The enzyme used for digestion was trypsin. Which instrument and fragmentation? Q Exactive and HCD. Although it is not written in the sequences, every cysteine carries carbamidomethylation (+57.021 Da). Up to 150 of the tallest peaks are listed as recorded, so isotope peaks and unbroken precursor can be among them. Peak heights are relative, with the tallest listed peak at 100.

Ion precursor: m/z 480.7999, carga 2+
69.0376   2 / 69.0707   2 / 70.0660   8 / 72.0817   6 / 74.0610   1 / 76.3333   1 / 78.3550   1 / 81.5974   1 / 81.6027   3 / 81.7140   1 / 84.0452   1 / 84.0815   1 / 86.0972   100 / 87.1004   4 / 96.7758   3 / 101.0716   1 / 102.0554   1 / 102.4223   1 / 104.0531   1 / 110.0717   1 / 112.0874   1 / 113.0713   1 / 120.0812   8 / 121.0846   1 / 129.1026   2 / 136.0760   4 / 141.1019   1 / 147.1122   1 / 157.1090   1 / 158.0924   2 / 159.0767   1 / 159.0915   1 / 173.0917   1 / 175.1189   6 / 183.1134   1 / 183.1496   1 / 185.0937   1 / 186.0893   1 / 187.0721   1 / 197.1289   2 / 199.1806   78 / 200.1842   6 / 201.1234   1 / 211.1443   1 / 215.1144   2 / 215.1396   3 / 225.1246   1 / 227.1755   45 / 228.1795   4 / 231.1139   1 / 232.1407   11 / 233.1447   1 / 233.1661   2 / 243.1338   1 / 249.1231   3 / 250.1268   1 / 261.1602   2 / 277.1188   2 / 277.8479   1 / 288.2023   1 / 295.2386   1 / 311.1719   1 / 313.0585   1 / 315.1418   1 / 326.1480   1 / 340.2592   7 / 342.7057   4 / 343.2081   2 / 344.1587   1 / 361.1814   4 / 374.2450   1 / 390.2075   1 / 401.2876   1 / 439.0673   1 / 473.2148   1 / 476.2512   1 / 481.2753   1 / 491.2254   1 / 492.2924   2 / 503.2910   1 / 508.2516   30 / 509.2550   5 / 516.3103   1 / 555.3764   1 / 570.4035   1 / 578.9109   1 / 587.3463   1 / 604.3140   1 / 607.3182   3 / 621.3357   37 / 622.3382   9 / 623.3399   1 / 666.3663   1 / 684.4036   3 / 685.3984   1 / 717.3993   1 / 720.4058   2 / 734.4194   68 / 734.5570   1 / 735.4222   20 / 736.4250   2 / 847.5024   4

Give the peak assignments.
mz,ion
175.1189,y1+
232.1407,y2+
361.1814,y3+
508.2516,y4+
621.3357,y5+
311.1719,y5++
734.4194,y6+
847.5024,y7+
227.1755,b2+
340.2592,b3+
157.1090,y1-H2O+
158.0924,y1-NH3+
215.1144,y2-NH3+
344.1587,y3-NH3+
491.2254,y4-NH3+
604.3140,y5-NH3+
717.3993,y6-NH3+
199.1806,a2+
159.0767,internal EG-CO
187.0721,internal EG
233.1661,internal LF-CO
249.1231,internal FE-CO
261.1602,internal LF
277.1188,internal FE
374.2450,internal LLF
84.0452,immonium E-H2O
86.0972,immonium L/I
102.0554,immonium E
112.0874,immonium R-NH3
120.0812,immonium F
87.1004,immonium L/I M+1
121.0846,immonium F M+1
200.1842,a2+ M+1
228.1795,b2+ M+1
233.1447,y2+ M+1
250.1268,internal FE-CO M+1
509.2550,y4+ M+1
622.3382,y5+ M+1
623.3399,y5+ M+2
735.4222,y6+ M+1
736.4250,y6+ M+2

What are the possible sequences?
* IILLFEGR	very high

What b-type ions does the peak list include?
b2 and b3.

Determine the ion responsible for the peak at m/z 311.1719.
The ion y5++ accounts for m/z 311.1719: the last 5 residues (LFEGR), charge 2+.

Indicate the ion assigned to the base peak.
The m/z 86.0972 peak is immonium L/I, meaning the immonium ion of leucine or isoleucine.